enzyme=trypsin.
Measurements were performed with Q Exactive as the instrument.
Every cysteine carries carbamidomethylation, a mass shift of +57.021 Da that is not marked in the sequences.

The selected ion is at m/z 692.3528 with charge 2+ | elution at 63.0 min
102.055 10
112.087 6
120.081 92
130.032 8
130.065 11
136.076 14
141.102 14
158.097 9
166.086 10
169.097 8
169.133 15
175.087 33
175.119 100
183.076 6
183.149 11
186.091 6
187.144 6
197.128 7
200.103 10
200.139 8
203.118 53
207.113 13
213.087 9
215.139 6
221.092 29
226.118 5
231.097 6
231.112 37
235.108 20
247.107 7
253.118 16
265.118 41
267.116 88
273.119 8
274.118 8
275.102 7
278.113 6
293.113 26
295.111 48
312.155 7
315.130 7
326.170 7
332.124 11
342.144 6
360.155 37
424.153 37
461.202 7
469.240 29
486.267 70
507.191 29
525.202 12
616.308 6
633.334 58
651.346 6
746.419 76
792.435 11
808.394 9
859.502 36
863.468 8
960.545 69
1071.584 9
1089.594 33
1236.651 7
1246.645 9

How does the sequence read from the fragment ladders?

The precursor m/z of 692.3528 at charge 2+ translates to a neutral mass of 1382.691 Da.

y series, read from the C-terminus, beginning at water plus a proton (19.018):
y1 175.119: +156.101 = R
y ion 486.267: +311.148 = a gap of unknown composition
y ion 633.334: +147.067 = F
y ion 746.419: +113.085 = L/I
y ion 859.502: +113.083 = L/I
y ion 960.545: +101.043 = T
y ion 1089.594: +129.049 = E
y ion 1236.651: +147.057 = F
From the last y ion to the intact peptide (MH+): 147.05 = M(+15.99)

With a proton (1.007) as the starting point, the b ladder from the N-terminus reads:
b2 295.111: +294.104 = possibly F + M(+15.99), or M + Y
b3 424.153: +129.042 = E
b4 525.202: +101.049 = T

What the steps support is M[Oxidation]FETLLF[gap 311.148]R; they leave the rest open. Any L could be I.

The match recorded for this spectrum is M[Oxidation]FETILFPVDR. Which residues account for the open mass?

311.148 Da is PVD, whose residues add up to 311.148.
The peptide's calculated mass is 1382.690 Da.

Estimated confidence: 99%
Identified fragments:
| m/z | ion |
|---|---|
| 175.119 | y(1) |
| 486.267 | y(4) |
| 633.334 | y(5) |
| 746.419 | y(6) |
| 859.502 | y(7) |
| 960.545 | y(8) |
| 1089.594 | y(9) |
| 1236.651 | y(10) |
| 295.111 | b(2) |
| 424.153 | b(3) |
| 525.202 | b(4) |
| 273.119 | y(2)-NH3 |
| 469.240 | y(4)-NH3 |
| 616.308 | y(5)-NH3 |
| 1071.584 | y(9)-H2O |
| 231.112 | b(2)-CH4SO |
| 360.155 | b(3)-CH4SO |
| 461.202 | b(4)-CH4SO |
| 507.191 | b(4)-H2O |
| 267.116 | a(2) |
| 169.133 | internal PV-CO |
| 187.144 | internal TI-CO |
| 197.128 | internal PV |
| 213.087 | internal ET-H2O |
| 215.139 | internal TI |
| 231.097 | internal ET |
| 312.155 | internal PVD |
| 102.055 | imm(E) |
| 112.087 | imm(R-NH3) |
| 120.081 | imm(F) |